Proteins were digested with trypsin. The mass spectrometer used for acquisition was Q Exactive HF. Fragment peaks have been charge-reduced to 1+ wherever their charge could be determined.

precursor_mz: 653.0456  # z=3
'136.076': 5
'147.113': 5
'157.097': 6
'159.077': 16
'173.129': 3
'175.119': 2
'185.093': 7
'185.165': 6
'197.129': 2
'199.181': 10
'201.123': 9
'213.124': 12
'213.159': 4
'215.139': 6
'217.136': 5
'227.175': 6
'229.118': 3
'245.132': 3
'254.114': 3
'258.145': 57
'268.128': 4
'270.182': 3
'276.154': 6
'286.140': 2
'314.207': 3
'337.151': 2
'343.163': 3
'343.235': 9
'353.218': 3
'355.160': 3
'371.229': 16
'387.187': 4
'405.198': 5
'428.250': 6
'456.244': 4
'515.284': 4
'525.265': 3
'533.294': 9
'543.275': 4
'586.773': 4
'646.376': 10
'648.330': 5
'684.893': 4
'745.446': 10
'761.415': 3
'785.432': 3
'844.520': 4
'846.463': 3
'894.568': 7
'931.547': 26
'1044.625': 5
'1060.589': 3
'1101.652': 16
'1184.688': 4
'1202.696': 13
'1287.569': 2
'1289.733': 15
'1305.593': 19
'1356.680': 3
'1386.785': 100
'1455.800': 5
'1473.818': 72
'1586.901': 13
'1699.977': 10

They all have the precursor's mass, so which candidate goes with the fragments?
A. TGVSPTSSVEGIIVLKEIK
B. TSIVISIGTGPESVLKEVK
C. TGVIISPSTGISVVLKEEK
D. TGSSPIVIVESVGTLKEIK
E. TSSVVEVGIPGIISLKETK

Answer: C, TGVIISPSTGISVVLKEEK. In terms of matched b and y ions, the counts are 5 for A, 2 for B, 19 for C, 4 for D and 1 for E.

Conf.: 0.99
Annotated peaks: y1 = 147.113, int(GV) = 157.097, b2 = 159.077, int(IS-CO) = 173.129, int(SP) = 185.093, int(VI-CO) = 185.165, int(II-CO) = 199.181, int(IS) = 201.123, int(VI) = 213.159, int(II) = 227.175, b3 = 258.145, int(PST-H2O) = 268.128, int(GVI) = 270.182, y2 = 276.154, int(PST) = 286.140, int(IIS) = 314.207, int(PSTG) = 343.163, a4 = 343.235, b4-H2O = 353.218, b4 = 371.229, y3-H2O = 387.187, y3 = 405.198, int(PSTGI) = 456.244, y4-H2O = 515.284, y4 = 533.294, int(PSTGIS) = 543.275, y5 = 646.376, y13-H2O^2 = 684.893, y6 = 745.446, y7 = 844.520, y8 = 931.547, y9 = 1044.625, y10 = 1101.652, y11-H2O = 1184.688, y11 = 1202.696, y12 = 1289.733, y13 = 1386.785, y14-H2O = 1455.800, y14 = 1473.818, y15 = 1586.901, y16 = 1699.977